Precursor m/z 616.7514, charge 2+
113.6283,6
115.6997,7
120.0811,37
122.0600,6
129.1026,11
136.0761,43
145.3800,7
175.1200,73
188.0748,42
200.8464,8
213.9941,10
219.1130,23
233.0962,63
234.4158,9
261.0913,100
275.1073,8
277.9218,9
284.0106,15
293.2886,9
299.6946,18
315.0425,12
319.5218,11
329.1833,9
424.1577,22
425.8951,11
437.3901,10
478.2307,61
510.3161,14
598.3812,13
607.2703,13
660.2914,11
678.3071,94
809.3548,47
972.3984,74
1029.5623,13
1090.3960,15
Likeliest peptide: MEYMAESTDR (firm)
Elemental formula: C49H77N13O20S2
Precursor error: +2.7 ppm
Intensity explained: 64%
From protein: 60S ribosomal export protein NMD3 (NMD3, Q96D46)
Protein's organism: Homo sapiens
Observed mass: 1231.488 Da
Explained peaks: 136.08 = imm Y | 175.12 = y1 | 233.10 = a2 | 261.09 = b2 | 424.16 = b3 | 478.23 = y4 | 607.27 = y5 | 660.29 = y6-H2O | 678.31 = y6 | 809.35 = y7 | 972.40 = y8

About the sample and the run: The sample material stems from Homo sapiens. Digest: trypsin. Fragmentation was done with HCD.